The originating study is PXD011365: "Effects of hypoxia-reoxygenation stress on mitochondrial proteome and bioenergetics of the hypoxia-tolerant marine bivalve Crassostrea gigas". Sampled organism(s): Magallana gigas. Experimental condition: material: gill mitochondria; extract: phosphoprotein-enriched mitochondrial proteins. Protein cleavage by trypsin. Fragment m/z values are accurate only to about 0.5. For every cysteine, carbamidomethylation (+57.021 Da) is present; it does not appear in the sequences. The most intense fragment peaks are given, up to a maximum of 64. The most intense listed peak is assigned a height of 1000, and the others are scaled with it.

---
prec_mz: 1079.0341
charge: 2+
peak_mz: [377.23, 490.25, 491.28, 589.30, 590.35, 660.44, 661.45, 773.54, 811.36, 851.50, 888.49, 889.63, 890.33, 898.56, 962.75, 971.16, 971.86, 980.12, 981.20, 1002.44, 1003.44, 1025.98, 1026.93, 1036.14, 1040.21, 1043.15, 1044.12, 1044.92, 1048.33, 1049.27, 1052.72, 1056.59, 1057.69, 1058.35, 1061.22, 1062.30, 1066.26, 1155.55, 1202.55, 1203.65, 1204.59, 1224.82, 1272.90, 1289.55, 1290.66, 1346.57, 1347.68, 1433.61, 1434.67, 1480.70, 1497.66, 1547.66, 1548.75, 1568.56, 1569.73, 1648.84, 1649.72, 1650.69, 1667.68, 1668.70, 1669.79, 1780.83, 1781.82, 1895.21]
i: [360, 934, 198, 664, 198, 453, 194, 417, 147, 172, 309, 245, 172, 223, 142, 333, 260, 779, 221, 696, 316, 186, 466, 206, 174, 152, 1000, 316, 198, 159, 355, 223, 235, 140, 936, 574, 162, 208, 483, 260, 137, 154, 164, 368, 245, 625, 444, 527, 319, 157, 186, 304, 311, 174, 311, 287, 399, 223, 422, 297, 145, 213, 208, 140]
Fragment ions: y3 = 377.23; y4 = 490.25; y5 = 589.30; y6 = 660.44; y7 = 773.54; y8 = 888.49; y9 = 1002.44; y11 = 1202.55; y12 = 1289.55; y13 = 1346.57; y14 = 1433.61; y15 = 1547.66; y16 = 1648.84; y17²⁺ = 898.56; y18²⁺ = 980.12; b7 = 811.36; b11 = 1155.55; b14 = 1497.66; b15 = 1568.56; b16 = 1667.68; b17 = 1780.83; b16-H2O = 1649.72; y5 isotope = 590.35; y6 isotope = 661.45; y9 isotope = 1003.44; y11 isotope = 1203.65; y12 isotope = 1290.66; y13 isotope = 1347.68; y14 isotope = 1434.67; y15 isotope = 1548.75; b16 isotope = 1668.70; b17 isotope = 1781.82
Best match: VVYFTNSGSEANDLAVLMAR
Probability: 0.99
Formula: C94H149N25O31S
Precursor mass error: -1.6 ppm
Matched intensity: 58%
Bond coverage: 15 of 19
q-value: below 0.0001
Precursor neutral mass: 2156.054 Da